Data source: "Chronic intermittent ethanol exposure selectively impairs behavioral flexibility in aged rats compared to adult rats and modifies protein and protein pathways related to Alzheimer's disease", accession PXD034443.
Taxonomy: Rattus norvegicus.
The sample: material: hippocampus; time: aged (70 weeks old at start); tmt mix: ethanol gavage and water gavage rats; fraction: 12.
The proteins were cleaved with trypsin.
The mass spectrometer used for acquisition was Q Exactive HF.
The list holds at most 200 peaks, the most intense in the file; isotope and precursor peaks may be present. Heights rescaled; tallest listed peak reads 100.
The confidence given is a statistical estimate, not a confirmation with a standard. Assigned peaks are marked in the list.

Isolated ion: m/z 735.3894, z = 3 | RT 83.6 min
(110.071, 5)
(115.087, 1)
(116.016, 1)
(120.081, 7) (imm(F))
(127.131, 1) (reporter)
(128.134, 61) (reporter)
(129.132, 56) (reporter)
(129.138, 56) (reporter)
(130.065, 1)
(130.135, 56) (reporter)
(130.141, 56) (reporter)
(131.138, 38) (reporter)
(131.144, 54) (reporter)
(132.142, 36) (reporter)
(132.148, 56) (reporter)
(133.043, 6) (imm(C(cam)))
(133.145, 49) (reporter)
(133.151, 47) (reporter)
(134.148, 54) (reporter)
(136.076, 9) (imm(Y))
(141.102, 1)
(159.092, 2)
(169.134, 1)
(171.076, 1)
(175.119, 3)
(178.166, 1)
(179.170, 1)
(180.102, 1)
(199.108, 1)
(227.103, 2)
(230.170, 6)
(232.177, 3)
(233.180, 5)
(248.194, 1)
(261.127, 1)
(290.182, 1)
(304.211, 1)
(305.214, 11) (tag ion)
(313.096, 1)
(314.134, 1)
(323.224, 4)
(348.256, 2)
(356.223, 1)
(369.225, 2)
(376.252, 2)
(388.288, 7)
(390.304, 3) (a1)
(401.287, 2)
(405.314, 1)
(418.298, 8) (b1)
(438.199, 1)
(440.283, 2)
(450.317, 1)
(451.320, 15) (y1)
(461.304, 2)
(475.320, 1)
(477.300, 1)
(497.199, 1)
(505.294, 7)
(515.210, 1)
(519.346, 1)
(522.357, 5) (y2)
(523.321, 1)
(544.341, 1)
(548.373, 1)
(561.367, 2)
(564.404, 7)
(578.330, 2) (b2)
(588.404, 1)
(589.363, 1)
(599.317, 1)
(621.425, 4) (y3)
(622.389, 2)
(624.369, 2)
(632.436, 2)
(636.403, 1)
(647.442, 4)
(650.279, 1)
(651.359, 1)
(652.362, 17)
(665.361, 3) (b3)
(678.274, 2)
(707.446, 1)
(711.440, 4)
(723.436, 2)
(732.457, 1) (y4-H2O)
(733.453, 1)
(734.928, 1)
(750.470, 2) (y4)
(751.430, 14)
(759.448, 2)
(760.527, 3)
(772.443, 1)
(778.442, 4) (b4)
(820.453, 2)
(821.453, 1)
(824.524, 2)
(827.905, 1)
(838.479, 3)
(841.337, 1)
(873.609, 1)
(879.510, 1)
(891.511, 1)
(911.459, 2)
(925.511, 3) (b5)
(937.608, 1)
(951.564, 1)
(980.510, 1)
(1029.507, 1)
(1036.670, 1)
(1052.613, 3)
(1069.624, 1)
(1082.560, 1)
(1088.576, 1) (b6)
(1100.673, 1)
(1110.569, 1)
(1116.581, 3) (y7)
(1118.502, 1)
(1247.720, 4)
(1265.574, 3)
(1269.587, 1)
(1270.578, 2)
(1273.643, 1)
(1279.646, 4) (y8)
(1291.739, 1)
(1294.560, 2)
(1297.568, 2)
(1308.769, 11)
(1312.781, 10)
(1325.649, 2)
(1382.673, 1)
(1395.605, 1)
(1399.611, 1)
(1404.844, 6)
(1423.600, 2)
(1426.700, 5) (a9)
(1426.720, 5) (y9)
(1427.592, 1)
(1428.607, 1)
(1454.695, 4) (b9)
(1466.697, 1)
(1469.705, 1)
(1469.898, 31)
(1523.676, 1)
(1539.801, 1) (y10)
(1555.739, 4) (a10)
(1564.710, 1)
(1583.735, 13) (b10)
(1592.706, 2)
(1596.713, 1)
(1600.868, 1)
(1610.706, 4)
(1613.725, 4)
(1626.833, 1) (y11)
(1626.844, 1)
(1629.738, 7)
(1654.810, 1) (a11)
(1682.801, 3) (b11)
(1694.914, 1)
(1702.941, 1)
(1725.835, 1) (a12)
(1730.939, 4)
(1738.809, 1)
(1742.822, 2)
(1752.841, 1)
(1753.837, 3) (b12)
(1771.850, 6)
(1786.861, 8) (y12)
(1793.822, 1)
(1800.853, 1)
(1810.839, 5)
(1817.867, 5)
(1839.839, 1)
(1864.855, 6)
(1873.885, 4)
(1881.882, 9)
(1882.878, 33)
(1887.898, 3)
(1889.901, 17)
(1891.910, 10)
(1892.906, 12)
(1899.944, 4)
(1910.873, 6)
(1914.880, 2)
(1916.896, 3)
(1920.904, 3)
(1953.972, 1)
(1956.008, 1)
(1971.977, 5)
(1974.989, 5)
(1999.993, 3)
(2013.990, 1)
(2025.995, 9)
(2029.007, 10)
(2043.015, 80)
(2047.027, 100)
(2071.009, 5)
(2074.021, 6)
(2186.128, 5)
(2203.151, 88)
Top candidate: [TMTpro]-LC[Carbamidomethyl]SLFYTNEEVAK[TMTpro] with a sodium ion in place of a proton (+21.982 Da); the site is not settled
Chance of being right: 40%